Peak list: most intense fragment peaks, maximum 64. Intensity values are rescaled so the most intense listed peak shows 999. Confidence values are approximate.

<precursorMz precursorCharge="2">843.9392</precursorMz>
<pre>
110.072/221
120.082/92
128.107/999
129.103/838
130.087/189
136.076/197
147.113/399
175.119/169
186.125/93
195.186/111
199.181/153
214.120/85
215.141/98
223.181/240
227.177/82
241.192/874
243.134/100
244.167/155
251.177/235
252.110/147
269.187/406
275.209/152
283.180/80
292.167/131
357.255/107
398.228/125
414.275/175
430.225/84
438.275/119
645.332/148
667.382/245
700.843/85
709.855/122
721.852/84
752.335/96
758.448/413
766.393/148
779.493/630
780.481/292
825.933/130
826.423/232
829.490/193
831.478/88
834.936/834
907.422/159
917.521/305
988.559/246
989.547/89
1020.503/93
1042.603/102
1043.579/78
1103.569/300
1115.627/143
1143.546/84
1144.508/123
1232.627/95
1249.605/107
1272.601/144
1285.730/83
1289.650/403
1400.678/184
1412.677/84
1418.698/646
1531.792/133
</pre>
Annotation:
128.107	a1
241.192	a2
129.103	y1-H2O
834.936	parent-H2O 2+
1418.698	y12
269.187	b2
1289.650	y11
147.113	y1
917.521	y7
1103.569	y9
988.559	y8
667.382	y5
251.177	b2-H2O
110.072	Imm-H
136.076	Imm-Y
130.087	y1-NH3
1400.678	y12-H2O
907.422	b8
275.209	y2
645.332	y11 2+
766.393	y13 2+
1531.792	y13
292.167	internal YK
398.228	b3
709.855	y12 2+
438.275	y3
1249.605	b11
243.134	internal LE
215.141	internal LT
752.335	b7-H2O
1232.627	y10
1020.503	b9
700.843	y12-H2O 2+
1412.677	b12
Interpretation: [Acetyl]-LLEGEDAHLTQYKK
Probability correct: 75%
Other possibilities: -

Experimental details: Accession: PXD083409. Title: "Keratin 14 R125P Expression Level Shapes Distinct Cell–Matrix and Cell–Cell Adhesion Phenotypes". The sample originates from Homo sapiens. enzyme=trypsin. Instrument | Q Exactive HF.